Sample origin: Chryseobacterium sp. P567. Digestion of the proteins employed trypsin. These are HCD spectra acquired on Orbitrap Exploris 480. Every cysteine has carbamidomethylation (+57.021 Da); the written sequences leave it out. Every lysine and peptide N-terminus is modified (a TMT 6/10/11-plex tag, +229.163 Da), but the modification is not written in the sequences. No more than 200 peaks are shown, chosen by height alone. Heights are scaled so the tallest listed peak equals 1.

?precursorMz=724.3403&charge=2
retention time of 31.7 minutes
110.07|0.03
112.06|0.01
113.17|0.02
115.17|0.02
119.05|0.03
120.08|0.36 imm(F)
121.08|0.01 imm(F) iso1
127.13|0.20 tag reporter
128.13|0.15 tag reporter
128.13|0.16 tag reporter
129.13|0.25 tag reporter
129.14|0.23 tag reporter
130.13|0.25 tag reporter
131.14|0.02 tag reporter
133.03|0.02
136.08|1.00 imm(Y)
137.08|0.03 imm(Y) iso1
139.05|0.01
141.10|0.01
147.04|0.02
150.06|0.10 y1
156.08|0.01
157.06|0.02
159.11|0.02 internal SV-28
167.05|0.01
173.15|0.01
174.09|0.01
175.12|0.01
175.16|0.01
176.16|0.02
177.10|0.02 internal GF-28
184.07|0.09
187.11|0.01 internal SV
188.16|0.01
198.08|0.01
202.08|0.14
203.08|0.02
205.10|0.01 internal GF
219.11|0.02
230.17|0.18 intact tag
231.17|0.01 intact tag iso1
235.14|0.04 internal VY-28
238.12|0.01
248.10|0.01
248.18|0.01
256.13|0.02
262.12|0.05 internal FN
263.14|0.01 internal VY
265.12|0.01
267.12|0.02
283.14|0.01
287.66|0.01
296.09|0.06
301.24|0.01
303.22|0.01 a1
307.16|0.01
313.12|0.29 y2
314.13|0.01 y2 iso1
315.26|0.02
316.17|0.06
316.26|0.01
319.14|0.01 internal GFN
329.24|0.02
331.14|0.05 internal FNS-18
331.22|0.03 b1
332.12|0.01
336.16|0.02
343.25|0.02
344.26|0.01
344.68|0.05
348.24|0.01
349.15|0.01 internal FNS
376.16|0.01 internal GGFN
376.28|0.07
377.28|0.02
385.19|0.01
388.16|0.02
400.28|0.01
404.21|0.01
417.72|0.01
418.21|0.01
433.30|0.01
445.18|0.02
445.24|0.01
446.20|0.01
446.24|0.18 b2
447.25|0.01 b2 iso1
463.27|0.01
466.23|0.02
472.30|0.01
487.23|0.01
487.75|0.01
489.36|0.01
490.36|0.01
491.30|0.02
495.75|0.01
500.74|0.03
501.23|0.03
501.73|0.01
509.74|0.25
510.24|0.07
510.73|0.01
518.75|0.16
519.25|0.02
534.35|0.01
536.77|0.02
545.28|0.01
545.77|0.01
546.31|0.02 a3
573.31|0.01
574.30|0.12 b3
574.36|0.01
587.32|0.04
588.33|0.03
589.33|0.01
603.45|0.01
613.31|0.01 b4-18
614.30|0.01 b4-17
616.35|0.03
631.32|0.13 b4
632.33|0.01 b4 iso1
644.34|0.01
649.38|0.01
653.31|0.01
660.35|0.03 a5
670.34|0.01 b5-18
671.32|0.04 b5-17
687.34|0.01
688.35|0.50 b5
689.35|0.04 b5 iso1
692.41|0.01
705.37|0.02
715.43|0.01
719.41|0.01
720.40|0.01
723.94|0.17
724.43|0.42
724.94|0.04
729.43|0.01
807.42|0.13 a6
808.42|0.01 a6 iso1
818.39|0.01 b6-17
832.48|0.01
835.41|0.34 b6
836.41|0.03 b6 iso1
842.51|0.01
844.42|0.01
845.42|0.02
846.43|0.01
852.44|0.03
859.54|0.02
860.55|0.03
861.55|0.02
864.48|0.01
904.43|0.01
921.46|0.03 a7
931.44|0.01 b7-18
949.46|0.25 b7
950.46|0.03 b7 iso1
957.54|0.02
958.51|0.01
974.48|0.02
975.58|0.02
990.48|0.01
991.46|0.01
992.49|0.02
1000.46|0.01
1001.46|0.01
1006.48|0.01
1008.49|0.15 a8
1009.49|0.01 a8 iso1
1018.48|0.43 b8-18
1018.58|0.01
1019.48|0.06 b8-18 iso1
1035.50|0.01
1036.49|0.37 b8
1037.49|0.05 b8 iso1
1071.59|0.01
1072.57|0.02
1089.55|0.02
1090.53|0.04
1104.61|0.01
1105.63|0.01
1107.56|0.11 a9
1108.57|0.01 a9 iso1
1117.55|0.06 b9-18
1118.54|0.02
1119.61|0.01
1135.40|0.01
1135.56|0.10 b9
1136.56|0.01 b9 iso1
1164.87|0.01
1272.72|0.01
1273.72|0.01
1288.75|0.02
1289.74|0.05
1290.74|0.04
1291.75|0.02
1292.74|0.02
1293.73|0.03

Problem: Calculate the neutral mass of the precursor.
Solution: 1446.666 Da, i.e. (m/z − 1.00728) × 2.

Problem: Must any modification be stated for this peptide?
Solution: None to report.

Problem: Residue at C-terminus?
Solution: M (methionine).

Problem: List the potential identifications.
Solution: TDQGGFNSVYM
Probability correct: 99%
Alternatives: none in contention

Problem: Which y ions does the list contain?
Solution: y1 and y2.